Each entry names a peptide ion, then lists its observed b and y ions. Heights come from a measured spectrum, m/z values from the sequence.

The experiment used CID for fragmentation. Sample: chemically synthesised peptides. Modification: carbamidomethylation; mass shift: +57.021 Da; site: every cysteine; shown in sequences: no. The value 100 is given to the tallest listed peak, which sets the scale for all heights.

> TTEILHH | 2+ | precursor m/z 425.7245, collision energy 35
156.077 12 y1
203.103 34 b2
293.136 7 y2
324.677 9 y5++
332.145 16 b3
348.190 28 b6++
375.201 22 y6++
406.220 25 y3
445.229 7 b4
519.304 31 y4
558.313 4 b5
648.346 100 y5
695.372 12 b6
749.394 3 y6

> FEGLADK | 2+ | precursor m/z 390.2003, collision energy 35
147.113 1 y1
262.140 2 y2
277.118 43 b2
333.177 6 y3
334.140 3 b3
446.261 4 y4
447.224 2 b4
503.282 100 y5
632.325 9 y6
633.288 4 b6

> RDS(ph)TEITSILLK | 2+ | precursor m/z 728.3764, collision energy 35
260.197 15 y2
272.135 31 b2
337.726 6 y6++
373.281 26 y3
391.658 8 b6++
394.268 1 y7++
439.134 18 b3
442.181 10 b7++
458.789 11 y8++
485.698 11 b8++
486.365 27 y4
509.313 6 y9++
540.181 74 b4
542.240 15 b9++
573.397 19 y5
592.812 100 y10++
650.326 29 y11++
655.324 23 b11++
669.224 73 b5
674.445 56 y6
782.308 16 b6
787.529 14 y7
883.356 9 b7
916.571 8 y8
970.388 19 b8
1017.619 31 y9
1083.472 15 b9
1184.617 23 y10
1196.556 27 b10
1299.644 3 y11
1309.640 19 b11

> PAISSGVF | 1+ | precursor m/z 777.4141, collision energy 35
282.181 13 b3
369.213 9 b4
456.245 8 b5
496.240 9 y5
513.267 23 b6
609.324 7 y6
612.335 100 b7

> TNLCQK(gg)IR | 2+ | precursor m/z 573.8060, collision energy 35
175.119 18 y1
216.098 44 b2
288.203 30 y2
329.182 25 b3
329.703 5 y4++
409.719 10 y5++
466.261 91 y6++
489.213 12 b4
523.282 21 y7++
530.341 41 y3
617.271 8 b5
658.399 67 y4
818.430 100 y5
859.409 15 b6
931.514 57 y6
972.493 31 b7

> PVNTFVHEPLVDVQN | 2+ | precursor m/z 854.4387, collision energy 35
261.119 4 y2
311.171 2 b3
360.188 4 y3
412.219 1 b4
462.732 1 b8++
475.215 13 y4
511.259 1 b9++
525.764 2 y9++
559.287 3 b5
567.801 4 b10++
574.283 4 y5
575.299 2 y10++
617.335 11 b11++
648.833 2 y11++
658.356 5 b6
674.848 53 b12++
687.367 2 y6
699.357 1 y12++
724.383 33 b13++
756.378 2 y13++
784.420 20 y7
788.412 100 b14++
795.415 9 b7
805.912 4 y14++
913.463 4 y8
924.457 33 b8
1021.510 3 b9
1050.521 10 y9
1134.594 21 b10
1149.590 6 y10
1233.663 71 b11
1296.658 4 y11
1348.690 18 b12
1397.706 2 y12
1447.758 37 b13
1511.749 2 y13

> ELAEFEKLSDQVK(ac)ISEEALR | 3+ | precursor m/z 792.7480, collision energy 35
243.134 1 b2
288.203 11 y2
314.171 1 b3
359.240 7 y3
409.224 4 y7++
443.214 2 b4
488.283 18 y4
494.277 20 y8++
543.811 11 y9++
581.785 3 b10++
590.282 5 b5
607.841 5 y10++
617.325 28 y5
645.814 12 b11++
665.354 9 y11++
695.348 21 b12++
704.357 100 y6
708.870 4 y12++
719.325 8 b6
765.412 5 y13++
780.401 40 b13++
817.441 78 y7
829.460 11 y14++
836.943 32 b14++
847.420 5 b7
880.459 19 b15++
893.981 8 y15++
944.981 7 b16++
960.504 6 b8
967.515 23 y16++
987.547 47 y8
1009.502 16 b17++
1032.036 10 y17++
1045.020 44 b18++
1047.536 10 b9
1067.555 29 y18++
1086.615 8 y9
1101.562 53 b19++
1124.097 2 y19++
1162.563 5 b10
1290.621 6 b11
1389.690 15 b12
1559.795 1 b13
1672.879 2 b14

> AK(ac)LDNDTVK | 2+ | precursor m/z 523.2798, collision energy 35
242.150 37 b2
246.181 1 y2
347.229 3 y3
355.234 15 b3
462.256 2 y4
470.261 3 b4
487.761 13 y8++
576.299 6 y5
691.326 38 y6
699.331 2 b6
804.410 100 y7
899.447 2 b8